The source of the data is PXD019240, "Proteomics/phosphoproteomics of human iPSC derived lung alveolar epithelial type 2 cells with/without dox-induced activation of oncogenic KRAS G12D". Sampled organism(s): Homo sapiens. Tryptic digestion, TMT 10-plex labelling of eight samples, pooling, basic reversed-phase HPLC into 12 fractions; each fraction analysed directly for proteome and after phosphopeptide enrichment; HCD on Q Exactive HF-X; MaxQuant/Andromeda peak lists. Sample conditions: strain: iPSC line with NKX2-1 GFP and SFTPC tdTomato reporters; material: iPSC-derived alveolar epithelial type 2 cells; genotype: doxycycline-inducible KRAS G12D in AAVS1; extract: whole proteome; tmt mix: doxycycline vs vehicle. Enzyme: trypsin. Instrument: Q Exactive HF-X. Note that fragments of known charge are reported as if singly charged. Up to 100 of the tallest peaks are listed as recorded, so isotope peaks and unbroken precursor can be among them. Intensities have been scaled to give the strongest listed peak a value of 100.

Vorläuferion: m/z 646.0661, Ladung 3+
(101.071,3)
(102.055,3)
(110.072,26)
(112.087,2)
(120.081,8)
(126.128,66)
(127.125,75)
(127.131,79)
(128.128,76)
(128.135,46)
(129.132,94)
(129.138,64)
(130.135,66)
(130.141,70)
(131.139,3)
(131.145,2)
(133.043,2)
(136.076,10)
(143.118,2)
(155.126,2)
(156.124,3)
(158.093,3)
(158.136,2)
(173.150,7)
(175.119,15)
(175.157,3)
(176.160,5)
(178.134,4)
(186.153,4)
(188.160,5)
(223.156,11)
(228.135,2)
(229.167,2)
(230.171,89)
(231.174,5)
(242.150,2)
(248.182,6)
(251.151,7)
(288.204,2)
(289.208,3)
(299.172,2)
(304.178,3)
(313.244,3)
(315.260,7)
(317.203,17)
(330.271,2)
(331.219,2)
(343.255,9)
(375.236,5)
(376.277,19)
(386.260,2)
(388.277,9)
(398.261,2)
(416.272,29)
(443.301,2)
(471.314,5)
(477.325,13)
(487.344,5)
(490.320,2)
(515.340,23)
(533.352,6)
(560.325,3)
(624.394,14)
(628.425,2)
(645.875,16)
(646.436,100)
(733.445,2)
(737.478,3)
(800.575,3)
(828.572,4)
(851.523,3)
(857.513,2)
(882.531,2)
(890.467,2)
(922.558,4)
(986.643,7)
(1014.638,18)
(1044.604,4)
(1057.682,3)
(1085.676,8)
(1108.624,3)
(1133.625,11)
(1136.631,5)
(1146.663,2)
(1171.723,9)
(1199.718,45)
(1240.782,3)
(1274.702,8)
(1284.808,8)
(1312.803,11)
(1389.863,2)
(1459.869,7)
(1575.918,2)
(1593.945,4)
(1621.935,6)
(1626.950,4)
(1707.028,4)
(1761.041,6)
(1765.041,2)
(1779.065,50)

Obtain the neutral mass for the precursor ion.
It comes to 1935.176 Da, via (m/z − 1.00728) × 3.

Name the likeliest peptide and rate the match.
(tmt)-LQK(tmt)GEANIFTK(tmt), 99%

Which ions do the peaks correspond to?
- immonium Q, 101.07
- immonium E, 102.06
- immonium F, 120.08
- reporter, 126.13
- reporter, 127.13
- reporter, 127.13
- reporter, 128.13
- reporter, 128.14
- reporter, 129.13
- reporter, 129.14
- reporter, 130.14
- reporter, 130.14
- reporter, 131.14
- reporter, 131.15
- intact tag, 230.17
- intact tag isotope, 231.17
- ANI internal, 299.17
- a1, 315.26
- b1, 343.26
- y1, 376.28
- b4 2+, 443.30
- b2, 471.31
- y2, 477.33
- y3, 624.39
- y9 2+, 733.45
- y4, 737.48
- a3, 800.58
- b3, 828.57
- y5, 851.52
- y6, 922.56
- a5, 986.64
- b5, 1014.64
- a6, 1057.68
- b6, 1085.68
- y8, 1108.62
- a7, 1171.72
- b7, 1199.72
- a8, 1284.81
- b8, 1312.80
- b9, 1459.87
- y10-H2O, 1575.92
- y10, 1593.95